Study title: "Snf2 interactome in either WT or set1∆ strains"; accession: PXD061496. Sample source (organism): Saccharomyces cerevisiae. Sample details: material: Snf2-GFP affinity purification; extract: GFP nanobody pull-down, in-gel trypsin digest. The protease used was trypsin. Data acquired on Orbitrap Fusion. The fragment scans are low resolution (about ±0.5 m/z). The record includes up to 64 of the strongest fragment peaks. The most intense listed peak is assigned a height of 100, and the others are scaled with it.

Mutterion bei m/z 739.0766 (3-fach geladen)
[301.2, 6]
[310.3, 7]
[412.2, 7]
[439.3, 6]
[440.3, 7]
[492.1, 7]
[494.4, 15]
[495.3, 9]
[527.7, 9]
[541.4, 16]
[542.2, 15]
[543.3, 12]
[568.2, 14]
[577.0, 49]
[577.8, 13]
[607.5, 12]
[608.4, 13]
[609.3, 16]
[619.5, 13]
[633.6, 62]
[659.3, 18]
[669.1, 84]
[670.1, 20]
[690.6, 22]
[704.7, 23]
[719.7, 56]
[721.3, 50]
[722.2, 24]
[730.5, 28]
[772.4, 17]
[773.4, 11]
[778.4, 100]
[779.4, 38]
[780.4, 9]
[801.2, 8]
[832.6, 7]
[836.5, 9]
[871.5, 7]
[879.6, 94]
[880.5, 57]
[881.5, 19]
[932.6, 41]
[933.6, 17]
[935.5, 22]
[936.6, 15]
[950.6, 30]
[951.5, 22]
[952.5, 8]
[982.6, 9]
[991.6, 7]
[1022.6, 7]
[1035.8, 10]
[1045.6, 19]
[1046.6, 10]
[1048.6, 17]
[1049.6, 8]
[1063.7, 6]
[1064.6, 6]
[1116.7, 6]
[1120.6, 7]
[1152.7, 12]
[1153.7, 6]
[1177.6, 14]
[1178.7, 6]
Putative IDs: not identified
Neutral mass: 2214.208 Da